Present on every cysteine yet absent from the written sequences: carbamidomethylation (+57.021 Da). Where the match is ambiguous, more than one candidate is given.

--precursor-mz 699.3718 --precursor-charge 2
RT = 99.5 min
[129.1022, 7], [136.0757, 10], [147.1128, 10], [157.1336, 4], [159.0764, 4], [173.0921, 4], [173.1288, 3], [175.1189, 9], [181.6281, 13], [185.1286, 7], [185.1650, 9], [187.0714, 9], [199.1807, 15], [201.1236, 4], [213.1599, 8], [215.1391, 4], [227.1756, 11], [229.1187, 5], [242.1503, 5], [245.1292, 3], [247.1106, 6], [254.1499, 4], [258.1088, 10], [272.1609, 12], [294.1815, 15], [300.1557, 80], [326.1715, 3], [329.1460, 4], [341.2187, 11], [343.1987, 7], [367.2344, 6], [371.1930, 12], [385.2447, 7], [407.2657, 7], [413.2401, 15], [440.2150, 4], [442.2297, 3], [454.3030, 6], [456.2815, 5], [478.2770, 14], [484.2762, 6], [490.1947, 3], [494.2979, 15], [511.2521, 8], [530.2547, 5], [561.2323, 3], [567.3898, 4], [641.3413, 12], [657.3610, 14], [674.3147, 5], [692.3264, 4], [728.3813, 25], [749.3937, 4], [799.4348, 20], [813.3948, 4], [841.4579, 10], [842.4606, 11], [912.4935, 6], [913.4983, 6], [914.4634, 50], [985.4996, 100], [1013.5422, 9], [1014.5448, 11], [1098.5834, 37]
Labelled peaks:
y1	147.1128
y2	294.1815
y3	407.2657
y4	494.2979
y5	657.3610
y7	799.4348
y8	914.4634
y9	985.4996
y10	1098.5834
b2	187.0714
b3	300.1557
b4	413.2401
b5	484.2762
y1-H2O	129.1022
a2	159.0764
a3	272.1609
a4	385.2447
a5	456.2815
internal-IA-CO	157.1336
internal-SI-CO	173.1288
internal-IA	185.1286
internal-II-CO	199.1807
internal-SI	201.1236
internal-II	227.1756
internal-DI	229.1187
internal-ADA	258.1088
internal-ADAA	329.1460
internal-IADA	371.1930
internal-YSIF	511.2521
immonium Y	136.0757
Top hit: ADIIADAAYSIFK
Chance of being right: 0.99
Runners-up: nothing close
Mods: none
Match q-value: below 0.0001
Neutral mass: 1396.729 Da

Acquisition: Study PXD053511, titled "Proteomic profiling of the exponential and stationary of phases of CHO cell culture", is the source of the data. The sample originates from Cricetulus griseus. Conditions of this sample: strain: CHO-K1GS (non-antibody producing); material: cell pellet; medium: CD FortiCHO with 4 mM L-glutamine; treatment: cycloheximide before harvest; dose: 100 µg/ml for 5 min; time: 96 h (exponential phase). Peptides were generated by digestion with trypsin. Setup: Orbitrap Eclipse, HCD.